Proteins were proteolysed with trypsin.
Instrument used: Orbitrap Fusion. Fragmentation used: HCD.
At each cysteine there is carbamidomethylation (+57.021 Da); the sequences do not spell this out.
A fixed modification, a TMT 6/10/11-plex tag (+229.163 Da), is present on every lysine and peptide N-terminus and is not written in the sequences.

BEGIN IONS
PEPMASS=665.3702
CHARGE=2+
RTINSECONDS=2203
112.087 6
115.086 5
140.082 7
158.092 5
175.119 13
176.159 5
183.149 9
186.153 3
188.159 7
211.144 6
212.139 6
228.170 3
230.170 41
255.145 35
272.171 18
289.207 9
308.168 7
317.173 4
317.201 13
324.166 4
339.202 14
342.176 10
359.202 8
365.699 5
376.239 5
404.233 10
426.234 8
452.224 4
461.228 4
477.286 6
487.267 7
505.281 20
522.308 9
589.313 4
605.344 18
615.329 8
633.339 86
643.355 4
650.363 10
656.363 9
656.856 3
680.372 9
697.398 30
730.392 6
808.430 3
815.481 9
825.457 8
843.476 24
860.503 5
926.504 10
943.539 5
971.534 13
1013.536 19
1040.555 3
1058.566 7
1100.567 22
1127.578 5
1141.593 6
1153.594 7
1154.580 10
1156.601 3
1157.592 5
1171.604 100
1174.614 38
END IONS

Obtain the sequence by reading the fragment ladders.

For the precursor at m/z 665.3702 in charge state 2+, the neutral mass is 1328.726 Da.

y series, C-terminal residue first, counted from water plus a proton (19.018):
y1 175.119: +156.101 = R
y2 272.171: +97.052 = P
y3 359.202: +87.031 = S
y ion 697.398: +338.196 = an unresolved gap
y ion 825.457: +128.059 = Q
y ion 926.504: +101.047 = T
y ion 1013.536: +87.032 = S
What remains between the final y ion and the whole peptide (MH+)? 316.20 = S with the terminal +229.16

Starting from a proton (1.007), the b series reads from the N-terminus:
b1 317.201: +316.194 = S with the terminal +229.16
b2 404.233: +87.032 = S
b3 505.281: +101.048 = T
b4 633.339: +128.058 = Q
b5 730.392: +97.053 = P
b6 843.476: +113.084 = L/I
b7 971.534: +128.058 = Q
b8 1058.566: +87.032 = S
From the last b ion to the whole peptide (MH+ - H2O): 253.16 = a gap that fits P + R (order open)

Result: SSTQPLQSPR, 1328.725 Da (calculated). The mass differences alone cannot distinguish L from I.

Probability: 99%
Assignments: 112.087 [imm R-NH3]; 158.092 [y1-NH3]; 175.119 [y1]; 183.149 [PL-CO internal]; 211.144 [PL internal]; 230.170 [whole tag]; 255.145 [y2-NH3]; 272.171 [y2]; 289.207 [a1]; 317.201 [b1]; 339.202 [QPL internal]; 342.176 [y3-NH3]; 359.202 [y3]; 376.239 [a2]; 404.233 [b2]; 426.234 [PLQS internal]; 477.286 [a3]; 505.281 [b3]; 605.344 [a4]; 615.329 [b4-H2O]; 633.339 [b4]; 656.363 [parent-H2O(2+)]; 656.856 [parent-NH3(2+)]; 680.372 [y6-NH3]; 697.398 [y6]; 730.392 [b5]; 808.430 [y7-NH3]; 815.481 [a6]; 825.457 [y7]; 843.476 [b6]; 926.504 [y8]; 943.539 [a7]; 971.534 [b7]; 1013.536 [y9]; 1040.555 [b8-H2O]; 1058.566 [b8]